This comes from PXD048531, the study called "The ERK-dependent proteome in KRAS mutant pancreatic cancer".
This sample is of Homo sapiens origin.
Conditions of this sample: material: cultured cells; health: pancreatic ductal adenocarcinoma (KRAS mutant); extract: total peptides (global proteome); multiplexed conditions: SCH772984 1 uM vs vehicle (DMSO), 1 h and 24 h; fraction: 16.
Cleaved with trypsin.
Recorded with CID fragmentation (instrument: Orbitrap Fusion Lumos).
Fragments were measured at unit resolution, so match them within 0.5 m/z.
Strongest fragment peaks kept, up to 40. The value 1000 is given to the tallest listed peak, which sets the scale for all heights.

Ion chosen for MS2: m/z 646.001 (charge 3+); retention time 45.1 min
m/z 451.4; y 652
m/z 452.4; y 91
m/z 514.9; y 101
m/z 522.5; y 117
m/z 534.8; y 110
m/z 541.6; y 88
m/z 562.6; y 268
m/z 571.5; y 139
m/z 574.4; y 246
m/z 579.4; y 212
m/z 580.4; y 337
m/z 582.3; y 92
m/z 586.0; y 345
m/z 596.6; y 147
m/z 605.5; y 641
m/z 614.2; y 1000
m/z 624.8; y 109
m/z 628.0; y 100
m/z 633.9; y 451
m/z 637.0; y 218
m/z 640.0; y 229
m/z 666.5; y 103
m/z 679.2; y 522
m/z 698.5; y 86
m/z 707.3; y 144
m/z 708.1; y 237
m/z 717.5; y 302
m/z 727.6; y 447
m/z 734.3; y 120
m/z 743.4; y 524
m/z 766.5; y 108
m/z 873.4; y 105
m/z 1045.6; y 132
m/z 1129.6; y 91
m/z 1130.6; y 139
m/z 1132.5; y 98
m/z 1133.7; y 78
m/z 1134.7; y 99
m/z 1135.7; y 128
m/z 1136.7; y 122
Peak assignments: 451.4 is y1+, 579.4 is y2+, 605.5 is y7++, 698.5 is y8++, 541.6 is b2+, 727.6 is b3+, 534.8 is b6++, 679.2 is b8++, 743.4 is b9++, 452.4 is y1+ isotope
Shortlist:
1. [TMTpro]-HVWPEDC[Carbamidomethyl]EQK[TMTpro] (99%)
PTMs: a TMTpro tag on the N-terminus, carbamidomethylation on C7 and a TMTpro tag on K10 | Theoretical neutral mass: 1934.9806 Da | Bonds covered: 5 of 9